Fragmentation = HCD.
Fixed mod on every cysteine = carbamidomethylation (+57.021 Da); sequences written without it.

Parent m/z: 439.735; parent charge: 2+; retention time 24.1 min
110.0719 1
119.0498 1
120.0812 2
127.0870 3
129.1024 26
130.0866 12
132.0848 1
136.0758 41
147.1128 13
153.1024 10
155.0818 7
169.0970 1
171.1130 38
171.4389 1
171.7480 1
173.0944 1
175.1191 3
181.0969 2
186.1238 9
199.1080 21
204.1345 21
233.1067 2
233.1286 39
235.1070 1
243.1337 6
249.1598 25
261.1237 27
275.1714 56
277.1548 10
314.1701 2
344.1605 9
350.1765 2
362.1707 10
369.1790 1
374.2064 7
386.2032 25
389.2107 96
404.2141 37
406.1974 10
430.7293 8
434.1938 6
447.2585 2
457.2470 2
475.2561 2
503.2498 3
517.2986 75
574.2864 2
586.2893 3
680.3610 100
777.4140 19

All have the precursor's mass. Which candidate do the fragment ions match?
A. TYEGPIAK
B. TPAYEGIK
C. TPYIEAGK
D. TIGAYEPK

Pick C, TPYIEAGK. Ion matches (b and y): 3 for A, 5 for B, 11 for C and 3 for D.

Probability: 99%
Peak identities: {"680.36": "y6", "389.21": "y7++", "517.30": "y5", "275.17": "y3", "136.08": "imm Y", "233.13": "internal PY-CO", "171.11": "a2", "404.21": "y4", "261.12": "internal PY", "129.10": "y1-H2O", "386.20": "y4-H2O", "249.16": "internal YI-CO", "199.11": "b2", "204.13": "y2", "777.41": "y7", "147.11": "y1", "130.09": "y1-NH3", "362.17": "b3", "406.20": "internal YIE", "277.15": "internal YI", "344.16": "b3-H2O", "186.12": "y2-H2O", "430.73": "prec-H2O++", "374.21": "internal PYI", "243.13": "internal IE", "503.25": "internal PYIE", "586.29": "b5-H2O", "447.26": "a4", "574.29": "internal PYIEA", "181.10": "b2-H2O", "314.17": "internal IEA", "457.25": "b4-H2O", "475.26": "b4"}